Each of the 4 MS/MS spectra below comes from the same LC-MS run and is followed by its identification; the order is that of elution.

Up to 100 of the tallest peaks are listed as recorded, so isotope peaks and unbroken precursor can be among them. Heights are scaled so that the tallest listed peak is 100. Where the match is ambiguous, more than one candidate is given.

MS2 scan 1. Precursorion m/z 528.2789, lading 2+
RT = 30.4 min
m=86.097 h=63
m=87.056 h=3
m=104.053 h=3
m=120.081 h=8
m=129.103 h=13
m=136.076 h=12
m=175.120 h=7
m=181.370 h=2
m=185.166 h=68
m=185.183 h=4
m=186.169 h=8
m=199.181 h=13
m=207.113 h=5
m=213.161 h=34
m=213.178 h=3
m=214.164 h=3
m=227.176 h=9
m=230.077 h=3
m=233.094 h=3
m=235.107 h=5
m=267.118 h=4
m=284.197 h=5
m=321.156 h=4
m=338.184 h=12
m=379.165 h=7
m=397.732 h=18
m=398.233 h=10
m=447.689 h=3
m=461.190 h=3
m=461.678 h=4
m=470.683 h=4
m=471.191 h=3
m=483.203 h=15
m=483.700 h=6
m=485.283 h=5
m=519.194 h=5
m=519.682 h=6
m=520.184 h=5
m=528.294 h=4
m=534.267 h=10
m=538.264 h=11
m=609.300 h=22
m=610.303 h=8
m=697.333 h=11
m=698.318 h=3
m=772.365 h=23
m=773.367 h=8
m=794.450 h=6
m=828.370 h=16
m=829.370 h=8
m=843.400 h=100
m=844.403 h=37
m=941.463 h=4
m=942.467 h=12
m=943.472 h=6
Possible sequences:
* IVAYAAEYR (0.99)
Explained peaks: Imm-L/I 86.097 | Imm-Y 136.076 | y1 175.120 | a2 185.166 | a2 iso1 186.169 | AY-CO internal 207.113 | b2 213.161 | b2 iso1 214.164 | AY internal 235.107 | b3 284.197 | y2-NH3 321.156 | y2 338.184 | y4 538.264 | y5 609.300 | y5 iso1 610.303 | y6 772.365 | y6 iso1 773.367 | y7 843.400 | y7 iso1 844.403 | y8 942.467 | y8 iso1 943.472

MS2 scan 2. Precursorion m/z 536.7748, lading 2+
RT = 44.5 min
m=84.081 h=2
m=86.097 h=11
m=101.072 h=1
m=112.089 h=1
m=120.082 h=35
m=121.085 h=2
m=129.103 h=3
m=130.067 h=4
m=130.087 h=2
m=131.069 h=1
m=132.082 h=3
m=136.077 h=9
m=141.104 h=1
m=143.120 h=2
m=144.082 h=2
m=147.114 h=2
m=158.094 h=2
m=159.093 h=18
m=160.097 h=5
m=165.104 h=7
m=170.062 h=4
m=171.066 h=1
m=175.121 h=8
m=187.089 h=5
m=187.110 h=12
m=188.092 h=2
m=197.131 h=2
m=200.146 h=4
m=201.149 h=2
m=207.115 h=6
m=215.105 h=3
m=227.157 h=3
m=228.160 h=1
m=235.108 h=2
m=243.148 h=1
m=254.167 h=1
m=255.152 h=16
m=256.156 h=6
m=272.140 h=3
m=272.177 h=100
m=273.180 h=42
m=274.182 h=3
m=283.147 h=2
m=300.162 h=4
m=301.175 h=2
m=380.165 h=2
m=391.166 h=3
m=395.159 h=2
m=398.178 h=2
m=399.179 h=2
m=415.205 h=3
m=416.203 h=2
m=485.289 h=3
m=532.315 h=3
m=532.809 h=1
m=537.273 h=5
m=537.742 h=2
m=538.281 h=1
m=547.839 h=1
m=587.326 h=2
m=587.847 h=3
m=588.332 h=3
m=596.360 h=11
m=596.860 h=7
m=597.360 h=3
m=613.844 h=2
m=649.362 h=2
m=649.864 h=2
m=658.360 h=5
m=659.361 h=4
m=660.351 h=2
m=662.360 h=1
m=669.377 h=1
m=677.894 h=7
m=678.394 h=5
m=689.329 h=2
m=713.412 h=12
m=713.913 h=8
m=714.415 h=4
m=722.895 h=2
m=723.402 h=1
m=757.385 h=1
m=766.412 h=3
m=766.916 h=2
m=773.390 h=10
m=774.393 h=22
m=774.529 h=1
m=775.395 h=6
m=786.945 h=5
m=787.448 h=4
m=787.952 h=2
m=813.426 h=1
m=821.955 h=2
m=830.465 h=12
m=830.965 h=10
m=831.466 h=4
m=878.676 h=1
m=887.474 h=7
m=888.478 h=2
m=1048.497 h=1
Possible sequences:
* WIDALSDPR (0.99)
Explained peaks: Imm-L/I 86.097 | Imm-R-NH3 112.089 | y1-NH3 158.094 | Imm-W 159.093 | Imm-W iso1 160.097 | y1 175.121 | y2-H2O 254.167 | y2-NH3 255.152 | y2-NH3 iso1 256.156 | y2 272.177 | y2 iso1 273.180 | y2 iso2 274.182 | IDA internal 300.162 | b3 415.205 | y5 587.326 | y6 658.360 | y6 iso1 659.361 | y7 773.390

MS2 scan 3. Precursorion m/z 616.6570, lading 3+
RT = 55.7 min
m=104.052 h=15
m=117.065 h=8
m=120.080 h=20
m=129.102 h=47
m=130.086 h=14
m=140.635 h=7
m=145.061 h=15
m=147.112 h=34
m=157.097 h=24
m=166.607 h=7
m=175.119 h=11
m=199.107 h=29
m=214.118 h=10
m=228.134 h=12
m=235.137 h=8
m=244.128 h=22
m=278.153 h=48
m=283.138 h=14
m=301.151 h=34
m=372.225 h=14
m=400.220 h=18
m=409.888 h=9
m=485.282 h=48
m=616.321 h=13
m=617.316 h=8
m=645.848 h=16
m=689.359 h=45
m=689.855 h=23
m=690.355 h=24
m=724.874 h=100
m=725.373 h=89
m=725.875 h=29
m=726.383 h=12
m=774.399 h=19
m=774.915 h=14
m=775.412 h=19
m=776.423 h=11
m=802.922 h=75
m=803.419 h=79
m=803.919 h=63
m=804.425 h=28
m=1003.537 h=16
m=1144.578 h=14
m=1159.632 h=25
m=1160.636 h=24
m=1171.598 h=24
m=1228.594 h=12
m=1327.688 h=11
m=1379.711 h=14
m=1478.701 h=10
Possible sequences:
* SGVGVASMGVMRPELVMK (0.99)
Explained peaks: Imm-M 104.052 | a2 117.065 | y1-H2O 129.102 | y1-NH3 130.086 | b2 145.061 | y1 147.112 | GV internal 157.097 | GVG internal 214.118 | GVA internal 228.134 | b3 244.128 | y2 278.153 | b4-H2O 283.138 | b4 301.151 | a5 372.225 | b5 400.220 | y11^2 645.848 | y12^2 689.359 | y12^2 iso1 689.855 | y12^2 iso2 690.355 | y13^2 724.874 | y13^2 iso1 725.373 | y13^2 iso2 725.875 | y13^2 iso3 726.383 | y14^2 774.399 | y15^2 802.922 | y15^2 iso1 803.419 | y15^2 iso2 803.919 | y15^2 iso3 804.425 | y8 1003.537 | y10 1159.632 | y10 iso1 1160.636

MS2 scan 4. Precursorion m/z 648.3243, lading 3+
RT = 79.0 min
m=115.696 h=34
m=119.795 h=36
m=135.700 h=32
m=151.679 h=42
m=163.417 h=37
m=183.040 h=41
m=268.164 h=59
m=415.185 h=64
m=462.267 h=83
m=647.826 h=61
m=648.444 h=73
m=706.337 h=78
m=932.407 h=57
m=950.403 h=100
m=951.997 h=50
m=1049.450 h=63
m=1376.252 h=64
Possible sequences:
* GPILPWMVVEDDESSLR (0.90)
Explained peaks: b3 268.164 | y4 462.267 | y6 706.337 | y8-H2O 932.407 | y8 950.403

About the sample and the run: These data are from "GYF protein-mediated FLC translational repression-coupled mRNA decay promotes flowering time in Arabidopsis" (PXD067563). Species sampled: Arabidopsis thaliana. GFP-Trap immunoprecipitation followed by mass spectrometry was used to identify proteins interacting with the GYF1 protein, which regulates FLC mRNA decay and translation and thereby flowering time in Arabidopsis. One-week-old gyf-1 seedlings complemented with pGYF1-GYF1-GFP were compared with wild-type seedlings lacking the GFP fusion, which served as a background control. Recorded for this sample: material: seedlings; time: 1 week old; genotype: gyf-1 complemented with pGYF1-GYF1-GFP; treatment: GFP-Trap pull-down; extract: GFP-Trap immunoprecipitate, on-bead digest. The protein sample was treated with trypsin for digestion. Setup: Orbitrap Eclipse, HCD.